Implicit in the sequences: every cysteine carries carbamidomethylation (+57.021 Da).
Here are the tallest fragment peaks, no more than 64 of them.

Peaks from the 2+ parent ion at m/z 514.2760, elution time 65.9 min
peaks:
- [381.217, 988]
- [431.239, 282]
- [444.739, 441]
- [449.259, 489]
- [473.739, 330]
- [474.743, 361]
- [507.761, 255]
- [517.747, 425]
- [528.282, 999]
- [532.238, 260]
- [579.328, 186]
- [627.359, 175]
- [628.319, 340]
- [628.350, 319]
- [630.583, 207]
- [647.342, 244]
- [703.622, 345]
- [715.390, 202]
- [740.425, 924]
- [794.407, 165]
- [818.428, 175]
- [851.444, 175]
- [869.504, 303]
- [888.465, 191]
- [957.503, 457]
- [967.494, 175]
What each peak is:
mz,ion
381.217,y3
528.282,y4
627.359,y5
740.425,y6
647.342,b6
Assignment: ASELVFSFK
Posterior probability: 99%
Elemental formula: C49H74N10O14
Calculated mass: 1026.5386 Da
Matched intensity: 35%
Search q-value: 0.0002
Neutral mass: 1026.537 Da
Residues whose order the peaks leave open: A1-E3, S7-K9

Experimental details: Organism of origin: Flavobacterium johnsoniae. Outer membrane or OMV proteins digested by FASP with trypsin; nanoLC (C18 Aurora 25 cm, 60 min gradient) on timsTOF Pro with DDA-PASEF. The sample: medium: CYE medium. Enzymatic digestion was performed using trypsin. The instrument was timsTOF Pro.